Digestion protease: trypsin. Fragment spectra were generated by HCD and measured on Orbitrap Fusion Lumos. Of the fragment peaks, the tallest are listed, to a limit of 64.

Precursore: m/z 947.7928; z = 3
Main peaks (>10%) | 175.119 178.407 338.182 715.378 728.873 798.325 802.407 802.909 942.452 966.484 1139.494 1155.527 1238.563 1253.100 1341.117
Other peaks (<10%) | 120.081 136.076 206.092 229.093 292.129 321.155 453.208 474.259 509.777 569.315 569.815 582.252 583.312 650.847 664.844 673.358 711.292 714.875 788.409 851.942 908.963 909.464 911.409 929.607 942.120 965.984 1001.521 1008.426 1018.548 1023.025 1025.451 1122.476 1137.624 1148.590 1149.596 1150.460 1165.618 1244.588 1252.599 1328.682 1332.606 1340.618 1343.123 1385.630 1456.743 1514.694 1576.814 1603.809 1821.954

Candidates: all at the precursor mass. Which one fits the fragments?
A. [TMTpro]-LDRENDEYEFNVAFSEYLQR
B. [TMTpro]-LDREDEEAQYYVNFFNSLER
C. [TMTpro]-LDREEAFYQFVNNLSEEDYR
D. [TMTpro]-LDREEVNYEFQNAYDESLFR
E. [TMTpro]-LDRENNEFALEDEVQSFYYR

Choice C, [TMTpro]-LDREEAFYQFVNNLSEEDYR. b and y ions with a match: 2 for A, 1 for B, 26 for C, 2 for D and 3 for E.

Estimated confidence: firm, 99%
Fragment assignments: 120.081 = imm. F, 136.076 = imm. Y, 175.119 = y1, 229.093 = internal-NN, 292.129 = internal-YQ, 321.155 = y2-NH3, 338.182 = y2, 453.208 = y3, 474.259 = b5^2, 509.777 = b6^2, 582.252 = y4, 583.312 = b7^2, 664.844 = b8^2, 711.292 = y5, 728.873 = b9^2, 798.325 = y6, 802.407 = b10^2, 802.909 = b10^2+i, 851.942 = b11^2, 908.963 = b12^2, 909.464 = b12^2+i, 911.409 = y7, 942.120 = precursor-NH3^3, 942.452 = precursor-NH3^3+i, 965.984 = b13^2, 966.484 = b13^2+i, 1001.521 = b6-NH3, 1008.426 = y8-NH3, 1018.548 = b6, 1025.451 = y8, 1122.476 = y9-NH3, 1137.624 = a7, 1139.494 = y9, 1148.590 = b7-NH3, 1149.596 = b7-NH3+i, 1165.618 = b7, 1238.563 = y10, 1252.599 = b18^2, 1253.100 = b18^2+i, 1328.682 = b8, 1385.630 = y11, 1456.743 = b9, 1603.809 = b10